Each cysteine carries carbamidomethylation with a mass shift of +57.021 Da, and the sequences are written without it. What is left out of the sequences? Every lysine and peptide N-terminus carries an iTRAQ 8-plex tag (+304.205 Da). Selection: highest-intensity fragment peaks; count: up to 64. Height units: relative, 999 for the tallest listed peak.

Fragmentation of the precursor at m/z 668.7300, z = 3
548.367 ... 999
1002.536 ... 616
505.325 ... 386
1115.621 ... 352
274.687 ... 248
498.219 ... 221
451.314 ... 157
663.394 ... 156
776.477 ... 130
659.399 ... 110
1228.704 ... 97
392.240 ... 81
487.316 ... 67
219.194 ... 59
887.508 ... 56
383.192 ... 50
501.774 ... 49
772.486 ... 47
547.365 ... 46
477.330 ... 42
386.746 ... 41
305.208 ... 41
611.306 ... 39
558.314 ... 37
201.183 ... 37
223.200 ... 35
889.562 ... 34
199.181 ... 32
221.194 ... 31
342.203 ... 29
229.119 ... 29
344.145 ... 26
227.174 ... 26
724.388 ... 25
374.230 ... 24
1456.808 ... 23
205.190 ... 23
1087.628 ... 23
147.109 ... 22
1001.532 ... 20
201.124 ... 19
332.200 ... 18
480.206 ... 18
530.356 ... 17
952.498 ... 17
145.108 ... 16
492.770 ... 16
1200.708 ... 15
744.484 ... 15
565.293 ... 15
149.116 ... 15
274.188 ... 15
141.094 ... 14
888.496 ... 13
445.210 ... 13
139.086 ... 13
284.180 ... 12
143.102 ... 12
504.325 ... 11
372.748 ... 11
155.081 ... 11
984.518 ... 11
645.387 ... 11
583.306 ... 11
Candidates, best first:
1. SLPGLDDLLLDPK, probability 99%
Formula: C77[13C]14H154N20[15N]2O27 | Monoisotopic mass: 2003.1764 Da | Explained intensity: 86% | Cleavages seen: 11 of 12 | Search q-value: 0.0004 | Order not fixed by the main ion series: P3-G4
Explained peaks: internal PG = 155.081 | internal LL-CO = 199.181 | internal LD-CO = 201.124 | internal LL = 227.174 | internal LD = 229.119 | y_2^2 = 274.687 | cleaved tag = 305.208 | y_3^2 = 332.200 | internal DLL = 342.203 | internal LDD = 344.145 | internal PGLD = 383.192 | b_1 = 392.240 | y_1 = 451.314 | a_2 = 477.330 | b_2-H2O = 487.316 | internal PGLDD = 498.219 | b_2 = 505.325 | y_2-H2O = 530.356 | y_2 = 548.367 | y_3-H2O = 645.387 | b_4 = 659.399 | y_3 = 663.394 | a_5 = 744.484 | b_5 = 772.486 | y_4 = 776.477 | b_6 = 887.508 | y_5 = 889.562 | b_7-H2O = 984.518 | b_7 = 1002.536 | a_8 = 1087.628 | b_8 = 1115.621 | a_9 = 1200.708 | b_9 = 1228.704 | b_11 = 1456.808

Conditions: The origin of the sample is Phaeodactylum tricornutum. Recorded for this sample: material: cells. Digested with trypsin. These spectra were measured on LTQ Orbitrap Velos.